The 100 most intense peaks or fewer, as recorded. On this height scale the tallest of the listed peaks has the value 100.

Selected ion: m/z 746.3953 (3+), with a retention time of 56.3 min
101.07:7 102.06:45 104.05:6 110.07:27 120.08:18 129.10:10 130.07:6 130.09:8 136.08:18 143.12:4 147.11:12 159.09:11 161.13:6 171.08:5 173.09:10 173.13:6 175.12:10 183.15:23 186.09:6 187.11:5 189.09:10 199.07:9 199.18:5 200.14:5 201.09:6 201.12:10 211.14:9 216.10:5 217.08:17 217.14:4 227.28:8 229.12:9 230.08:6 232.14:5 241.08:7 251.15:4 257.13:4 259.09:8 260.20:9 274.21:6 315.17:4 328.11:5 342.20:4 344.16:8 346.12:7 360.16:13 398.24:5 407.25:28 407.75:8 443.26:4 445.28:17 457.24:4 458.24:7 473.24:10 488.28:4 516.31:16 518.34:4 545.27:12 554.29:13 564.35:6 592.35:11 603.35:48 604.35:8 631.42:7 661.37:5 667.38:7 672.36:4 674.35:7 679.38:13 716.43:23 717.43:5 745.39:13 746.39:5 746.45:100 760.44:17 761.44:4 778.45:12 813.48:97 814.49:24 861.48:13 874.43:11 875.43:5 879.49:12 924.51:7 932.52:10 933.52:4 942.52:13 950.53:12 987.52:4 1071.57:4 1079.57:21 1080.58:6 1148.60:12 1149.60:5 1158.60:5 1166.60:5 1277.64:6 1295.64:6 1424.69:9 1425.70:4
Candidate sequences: {"LDLLHSVTAESEEPLSAGQIK": 0.99}
Chemical formula: C97H161N25O35; Monoisotopic mass: 2236.1587 Da; Mass error: +2.4 ppm; Share of listed intensity explained: 69%; Cleavages seen: 17 of 20; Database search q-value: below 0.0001; Stretches of unproven order: L1-D2, L4-H5, G18-Q19
Ions assigned: 147.11 y1; 260.20 y2; 445.28 y4; 516.31 y5; 603.35 y6; 716.43 y7; 813.48 y8; 407.25 y8(2+); 942.52 y9; 1071.57 y10; 1158.60 y11; 229.12 b2; 342.20 b3; 592.35 b5; 679.38 b6; 778.45 b7; 879.49 b8; 950.53 b9; 1079.57 b10; 1166.60 b11; 1295.64 b12; 1424.69 b13; 129.10 y1-18; 130.09 y1-17; 398.24 y8-18(2+); 924.51 y9-18; 661.37 b6-18; 760.44 b7-18; 861.48 b8-18; 932.52 b9-18; 1148.60 b11-18; 1277.64 b12-18; 201.12 a2; 564.35 a5; 173.09 internal TA; 183.15 internal PL-28; 186.09 internal GQ; 187.11 internal SV; 189.09 internal ES-28; 199.07 internal ES-18; 201.09 internal AE; 211.14 internal PL; 216.10 internal SAG; 217.08 internal ES; 241.08 internal EE-18; 251.15 internal LH; 257.13 internal AGQ; 259.09 internal EE; 328.11 internal ESE-18; 344.16 internal SAGQ; 346.12 internal ESE; 554.29 internal PLSAGQ; 101.07 Q immonium; 102.06 E immonium; 110.07 H immonium; 407.75 y8(2+) M+1; 604.35 y6 M+1; 717.43 y7 M+1; 761.44 b7-18 M+1; 814.49 y8 M+1; 933.52 b9-18 M+1; 1080.58 b10 M+1; 1149.60 b11-18 M+1; 1425.70 b13 M+1

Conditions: Proteins were subjected to digestion with trypsin. MS2 fragmentation method: HCD.